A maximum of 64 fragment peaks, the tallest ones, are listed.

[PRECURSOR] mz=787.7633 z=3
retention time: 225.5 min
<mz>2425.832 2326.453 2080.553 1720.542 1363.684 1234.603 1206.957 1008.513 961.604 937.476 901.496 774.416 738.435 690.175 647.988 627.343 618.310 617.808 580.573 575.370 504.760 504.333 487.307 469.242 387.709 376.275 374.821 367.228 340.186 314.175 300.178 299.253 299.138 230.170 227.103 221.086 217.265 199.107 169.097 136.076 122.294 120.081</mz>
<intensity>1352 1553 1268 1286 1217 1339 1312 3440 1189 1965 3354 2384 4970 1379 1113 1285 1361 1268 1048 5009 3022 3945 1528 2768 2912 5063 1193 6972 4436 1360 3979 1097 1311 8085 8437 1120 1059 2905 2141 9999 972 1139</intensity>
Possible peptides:
1. [+229.1629]-HPYFYAPELLYYAQK[+229.1629], confident
Mods: a TMT 6/10/11-plex tag on the N-terminus and a TMT 6/10/11-plex tag on K15
Formula: C111[13C]8H167N21[15N]2O27
Error: +3.0 ppm
Bonds covered: 11 of 14
Protein: Albumin (ALB, P49065)
Protein positions: 170-184
Protein's organism: Oryctolagus cuniculus
Residues the ladder does not order: P2-Y3, P7-E8
Peak annotations:
imm(F) 120.081
imm(Y) 136.076
internal-AP 169.097
internal-PE-CO 199.107
internal-PE 227.103
tag ion 230.170
b3++ 314.175
internal-PEL 340.186
b1+ 367.228
y1+ 376.275
b4++ 387.709
b5++ 469.242
y2-NH3+ 487.307
y2+ 504.333
b6++ 504.760
y3+ 575.370
b8++ 617.808
b8++ isotope 618.310
b3+ 627.343
y4+ 738.435
b4+ 774.416
y5+ 901.496
b5+ 937.476
b6+ 1008.513
b8+ 1234.603

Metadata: The origin of the sample is Oryctolagus cuniculus. Sample conditions: strain: New Zealand White; material: left ventricular myocardium; tmt channels: daunorubicin-treated and saline control, 3 animals each. The protein sample was treated with trypsin for digestion. The spectra come from Q Exactive, and fragmentation was by HCD.